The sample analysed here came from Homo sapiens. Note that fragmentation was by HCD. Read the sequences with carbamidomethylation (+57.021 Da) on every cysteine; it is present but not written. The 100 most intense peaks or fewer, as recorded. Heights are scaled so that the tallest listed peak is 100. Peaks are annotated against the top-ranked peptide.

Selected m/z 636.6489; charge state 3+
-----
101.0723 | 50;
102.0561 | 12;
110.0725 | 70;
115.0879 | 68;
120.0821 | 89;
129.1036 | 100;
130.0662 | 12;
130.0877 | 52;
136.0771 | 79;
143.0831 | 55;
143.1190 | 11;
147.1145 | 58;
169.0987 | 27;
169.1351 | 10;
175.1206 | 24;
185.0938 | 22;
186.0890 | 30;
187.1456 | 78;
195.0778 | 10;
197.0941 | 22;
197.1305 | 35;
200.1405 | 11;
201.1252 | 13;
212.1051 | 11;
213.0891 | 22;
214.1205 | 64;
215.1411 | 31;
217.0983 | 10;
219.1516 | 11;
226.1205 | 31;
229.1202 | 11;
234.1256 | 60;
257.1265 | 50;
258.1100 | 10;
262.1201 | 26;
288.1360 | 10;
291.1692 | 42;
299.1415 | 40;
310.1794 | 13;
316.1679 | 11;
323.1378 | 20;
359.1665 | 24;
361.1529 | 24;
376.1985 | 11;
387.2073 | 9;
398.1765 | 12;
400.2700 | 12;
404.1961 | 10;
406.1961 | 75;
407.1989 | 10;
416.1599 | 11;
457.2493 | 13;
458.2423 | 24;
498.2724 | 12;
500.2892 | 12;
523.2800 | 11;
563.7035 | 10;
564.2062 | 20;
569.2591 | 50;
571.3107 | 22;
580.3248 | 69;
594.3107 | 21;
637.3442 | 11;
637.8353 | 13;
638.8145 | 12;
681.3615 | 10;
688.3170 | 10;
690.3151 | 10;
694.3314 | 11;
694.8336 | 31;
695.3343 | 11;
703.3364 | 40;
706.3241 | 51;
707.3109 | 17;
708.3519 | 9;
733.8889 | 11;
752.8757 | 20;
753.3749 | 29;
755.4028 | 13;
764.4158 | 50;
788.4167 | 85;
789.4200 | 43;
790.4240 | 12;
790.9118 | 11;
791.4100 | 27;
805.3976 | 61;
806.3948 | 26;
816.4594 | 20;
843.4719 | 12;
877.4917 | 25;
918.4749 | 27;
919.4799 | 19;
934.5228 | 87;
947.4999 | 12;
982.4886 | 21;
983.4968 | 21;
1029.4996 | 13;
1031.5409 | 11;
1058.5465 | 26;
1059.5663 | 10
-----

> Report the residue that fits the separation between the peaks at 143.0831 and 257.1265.
Measured gap 114.0434 versus residue mass 114.0429: a match to asparagine (N).

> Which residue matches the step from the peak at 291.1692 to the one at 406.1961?
The gap equals 115.0269 and corresponds to asparagine (N) with deamidation, which has a residue mass of 115.0269.

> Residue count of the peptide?
A total of 17 residues.

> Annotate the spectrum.
| m/z | ion |
|---|---|
| 101.0723 | imm(Q) |
| 102.0561 | imm(E) |
| 110.0725 | imm(H) |
| 115.0879 | a2+ |
| 120.0821 | imm(F) |
| 129.1036 | y1-H2O+ |
| 130.0877 | y1-NH3+ |
| 136.0771 | imm(Y) |
| 143.0831 | b2+ |
| 147.1145 | y1+ |
| 257.1265 | b3+ |
| 291.1692 | y3+ |
| 376.1985 | a4+ |
| 404.1961 | b4+ |
| 406.1961 | y4+ |
| 407.1989 | y4+ M+1 |
| 416.1599 | internal HYN(deam) |
| 569.2591 | y5+ |
| 638.8145 | y11++ |
| 688.3170 | y6-H2O+ |
| 694.3314 | y12-H2O++ |
| 694.8336 | y12-NH3++ |
| 695.3343 | y12-NH3++ M+1 |
| 703.3364 | y12++ |
| 706.3241 | y6+ |
| 752.8757 | y13++ |
| 753.3749 | y13++ M+1 |
| 805.3976 | y7+ |
| 806.3948 | y7+ M+1 |
| 918.4749 | y8+ |
| 919.4799 | y8+ M+1 |
| 1029.4996 | y9-NH3+ |

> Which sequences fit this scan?
AANFVETEQIVHYN(deam)GSK
Est. probability: 0.99